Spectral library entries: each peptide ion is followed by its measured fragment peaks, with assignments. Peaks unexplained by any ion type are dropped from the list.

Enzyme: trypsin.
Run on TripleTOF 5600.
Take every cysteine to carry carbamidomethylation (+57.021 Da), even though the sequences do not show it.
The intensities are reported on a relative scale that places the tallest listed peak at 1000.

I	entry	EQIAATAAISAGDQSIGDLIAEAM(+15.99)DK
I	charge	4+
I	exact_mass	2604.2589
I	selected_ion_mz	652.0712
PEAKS
240.097  159 (b2-H2O) | 244.126  109 (y2-H2O) | 258.107  125 (b2) | 262.138  125 (y2) | 286.139  94 (int(IGD))
301.111  94 (int(GDQ)) | 353.183  254 (b3-H2O) | 409.176  142 (y3) | 424.216  251 (b4-H2O) | 442.229  95 (b4)
480.209  267 (y4) | 596.304  240 (y11++) | 609.252  315 (y5) | 614.306  94 (b6) | 616.292  176 (y6-CH4SO)
667.348  220 (b7-H2O) | 680.292  1000 (y6) | 685.353  142 (b7) | 738.387  409 (b8-H2O) | 756.389  559 (b8)
793.374  377 (y7) | 938.496  198 (b10-H2O) | 1009.544  188 (b11-H2O) | 1021.482  220 (y9) | 1078.506  365 (y10)
1578.721  291 (y15)
//
Confidence in the match: firm